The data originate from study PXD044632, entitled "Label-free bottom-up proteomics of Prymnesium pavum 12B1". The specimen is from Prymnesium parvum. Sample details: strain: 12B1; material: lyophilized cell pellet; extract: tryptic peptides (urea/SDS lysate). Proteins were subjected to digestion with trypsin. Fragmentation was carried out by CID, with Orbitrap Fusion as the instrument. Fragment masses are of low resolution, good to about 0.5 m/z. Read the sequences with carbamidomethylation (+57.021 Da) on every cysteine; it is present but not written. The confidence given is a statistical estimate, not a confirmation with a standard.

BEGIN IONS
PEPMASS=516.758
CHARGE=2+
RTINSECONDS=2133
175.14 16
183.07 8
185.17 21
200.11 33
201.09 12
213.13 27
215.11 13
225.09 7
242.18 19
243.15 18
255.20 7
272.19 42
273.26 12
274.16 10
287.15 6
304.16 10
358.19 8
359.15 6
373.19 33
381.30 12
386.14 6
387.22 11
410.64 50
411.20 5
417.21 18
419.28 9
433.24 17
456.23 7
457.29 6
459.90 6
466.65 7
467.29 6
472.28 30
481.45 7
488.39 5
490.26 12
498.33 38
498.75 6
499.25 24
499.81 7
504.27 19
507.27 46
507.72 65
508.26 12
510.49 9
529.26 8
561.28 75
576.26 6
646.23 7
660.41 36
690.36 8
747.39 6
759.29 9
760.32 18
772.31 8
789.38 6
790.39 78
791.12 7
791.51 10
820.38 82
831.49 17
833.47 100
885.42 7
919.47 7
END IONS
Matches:
- LVCVGAEER | 0.99
PTMs: only the fixed ones
Elemental formula: C42H73N13O15S
Calculated monoisotopic mass: 1031.5070 Da
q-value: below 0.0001
Precursor neutral mass: 1031.501 Da
Assigned peaks: 175.14 is y_1, 185.17 is a_2, 213.13 is b_2, 287.15 is y_2-NH3, 304.16 is y_2, 373.19 is b_3, 410.64 is y_7²⁺, 433.24 is y_3, 472.28 is b_4, 504.27 is y_4, 507.72 is prec-H2O²⁺, 529.26 is b_5, 561.28 is y_5, 660.41 is y_6, 820.38 is y_7, 919.47 is y_8